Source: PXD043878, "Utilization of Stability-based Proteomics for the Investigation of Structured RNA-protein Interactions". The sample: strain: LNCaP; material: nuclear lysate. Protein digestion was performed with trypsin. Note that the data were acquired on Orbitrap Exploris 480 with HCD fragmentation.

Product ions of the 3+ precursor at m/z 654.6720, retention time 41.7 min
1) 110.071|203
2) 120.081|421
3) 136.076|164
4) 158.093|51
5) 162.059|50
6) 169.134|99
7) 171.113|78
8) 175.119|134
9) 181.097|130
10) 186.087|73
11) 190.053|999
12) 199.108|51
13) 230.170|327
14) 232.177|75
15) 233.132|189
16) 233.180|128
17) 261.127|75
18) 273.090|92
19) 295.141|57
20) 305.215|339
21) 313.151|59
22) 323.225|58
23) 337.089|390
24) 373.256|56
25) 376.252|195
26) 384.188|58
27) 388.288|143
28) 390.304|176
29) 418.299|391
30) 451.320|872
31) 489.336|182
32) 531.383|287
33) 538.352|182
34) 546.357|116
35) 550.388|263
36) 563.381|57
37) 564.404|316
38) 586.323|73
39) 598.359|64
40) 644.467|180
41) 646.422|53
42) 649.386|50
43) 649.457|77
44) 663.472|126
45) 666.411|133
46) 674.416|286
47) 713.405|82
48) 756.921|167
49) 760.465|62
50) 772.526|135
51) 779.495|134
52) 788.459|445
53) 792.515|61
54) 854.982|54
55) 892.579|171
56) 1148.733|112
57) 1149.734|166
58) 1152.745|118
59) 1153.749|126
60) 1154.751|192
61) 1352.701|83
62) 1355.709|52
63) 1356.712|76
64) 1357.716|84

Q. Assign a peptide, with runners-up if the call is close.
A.
#1 [Acetyl]-M[Oxidation]M[Oxidation]LSTEGREGFVVK[TMTpro] (0.99)

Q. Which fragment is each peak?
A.
ion	m/z
imm(F)	120.081
a1	162.059
b1	190.053
b2-CH4SO	273.090
intact tag	305.215
b2	337.089
y1	451.320
y2	550.388
y8²⁺	598.359
y3	649.457
y10²⁺	713.405
y11²⁺	756.921
y4-NH3	779.495